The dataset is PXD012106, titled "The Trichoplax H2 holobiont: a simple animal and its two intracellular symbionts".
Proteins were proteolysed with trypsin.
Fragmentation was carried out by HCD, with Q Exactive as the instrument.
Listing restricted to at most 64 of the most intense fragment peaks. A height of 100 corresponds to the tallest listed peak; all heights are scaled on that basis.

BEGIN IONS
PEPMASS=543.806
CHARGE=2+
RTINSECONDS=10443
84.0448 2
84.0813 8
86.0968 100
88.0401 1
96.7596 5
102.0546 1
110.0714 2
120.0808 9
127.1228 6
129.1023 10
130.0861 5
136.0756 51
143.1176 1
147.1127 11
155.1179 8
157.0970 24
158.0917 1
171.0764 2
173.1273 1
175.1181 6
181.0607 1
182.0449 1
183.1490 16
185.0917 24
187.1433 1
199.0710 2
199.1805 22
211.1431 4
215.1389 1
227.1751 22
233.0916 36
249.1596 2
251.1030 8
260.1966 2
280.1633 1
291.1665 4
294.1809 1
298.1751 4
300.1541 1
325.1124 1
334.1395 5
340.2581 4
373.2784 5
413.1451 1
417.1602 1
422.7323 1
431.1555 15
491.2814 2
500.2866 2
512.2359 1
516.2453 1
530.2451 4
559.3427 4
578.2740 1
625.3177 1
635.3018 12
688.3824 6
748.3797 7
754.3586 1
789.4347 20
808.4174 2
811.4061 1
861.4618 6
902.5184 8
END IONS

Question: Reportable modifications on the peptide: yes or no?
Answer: None.

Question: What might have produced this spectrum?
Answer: SPITEADLLK
ID confidence: 99%

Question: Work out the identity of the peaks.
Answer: 84.0448 is imm E-H2O, 84.0813 is imm K-NH3, 86.0968 is imm L/I, 88.0401 is imm D, 102.0546 is imm E, 129.1023 is y1-H2O, 130.0861 is y1-NH3, 147.1127 is y1, 157.0970 is a2, 183.1490 is PI-CO internal, 185.0917 is b2, 187.1433 is IT-CO internal, 199.1805 is LL-CO internal, 211.1431 is PI internal, 215.1389 is IT internal, 227.1751 is LL internal, 260.1966 is y2, 280.1633 is b3-H2O, 298.1751 is b3, 300.1541 is ADL internal, 373.2784 is y3, 417.1602 is TEAD internal, 491.2814 is y9-H2O^2, 500.2866 is y9^2, 559.3427 is y5, 688.3824 is y6, 789.4347 is y7, 902.5184 is y8

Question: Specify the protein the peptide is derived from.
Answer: Lipoxygenase domain-containing protein (TRIADDRAFT_63720, B3RR87, Trichoplax adhaerens), residues 580 to 589.

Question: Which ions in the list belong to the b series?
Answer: b2 and b3.

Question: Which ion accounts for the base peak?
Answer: m/z 86.0968 is assigned as imm L/I, that is, the immonium ion of leucine or isoleucine.

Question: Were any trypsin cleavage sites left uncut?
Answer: No, none.